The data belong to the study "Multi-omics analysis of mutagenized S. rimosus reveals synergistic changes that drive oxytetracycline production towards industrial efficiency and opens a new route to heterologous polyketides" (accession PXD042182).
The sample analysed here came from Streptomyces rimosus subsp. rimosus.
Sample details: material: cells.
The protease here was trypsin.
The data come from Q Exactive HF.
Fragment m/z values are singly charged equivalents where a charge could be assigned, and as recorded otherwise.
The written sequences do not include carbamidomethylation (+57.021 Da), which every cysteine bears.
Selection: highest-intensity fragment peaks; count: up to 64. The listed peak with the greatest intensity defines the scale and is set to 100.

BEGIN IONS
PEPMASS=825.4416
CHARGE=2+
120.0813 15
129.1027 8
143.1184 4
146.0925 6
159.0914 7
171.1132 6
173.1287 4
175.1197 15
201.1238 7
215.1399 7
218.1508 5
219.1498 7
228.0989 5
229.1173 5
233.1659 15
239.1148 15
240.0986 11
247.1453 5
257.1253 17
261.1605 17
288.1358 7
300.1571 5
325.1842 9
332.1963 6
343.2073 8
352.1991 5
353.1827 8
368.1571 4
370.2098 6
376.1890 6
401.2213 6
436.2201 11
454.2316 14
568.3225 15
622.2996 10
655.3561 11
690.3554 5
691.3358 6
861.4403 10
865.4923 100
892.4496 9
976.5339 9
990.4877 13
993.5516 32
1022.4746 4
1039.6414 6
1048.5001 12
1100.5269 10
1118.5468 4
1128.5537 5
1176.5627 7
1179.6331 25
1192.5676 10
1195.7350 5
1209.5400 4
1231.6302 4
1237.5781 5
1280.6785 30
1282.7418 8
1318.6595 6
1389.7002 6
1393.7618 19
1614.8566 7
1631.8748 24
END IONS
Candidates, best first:
1. QQITWQPLSPQPAR	confident
PTMs: none; Error: +0.1 ppm; Matched intensity: 51%; Source protein: Erythronolide synthase, modules 1 and 2 (eryA4, A0ABY3YT70); Residues: 8818-8831; Taxon: Streptomyces rimosus; Residues the ladder does not order: T4-W5, P7-L8, P10-Q11, P12-A13
Peak assignments:
y1 175.1197
y3 343.2073
y5 568.3225
y6 655.3561
y8 865.4923
y9 993.5516
y11 1280.6785
y12 1393.7618
b2 257.1253
b3 370.2098
y9-NH3 976.5339
b2-H2O 239.1148
b2-NH3 240.0986
b3-H2O 352.1991
b3-NH3 353.1827
b4-NH3 454.2316
internal LS-CO 173.1287
internal LS 201.1238
internal IT 215.1399
internal TW 288.1358
internal ITW 401.2213
immonium W 159.0914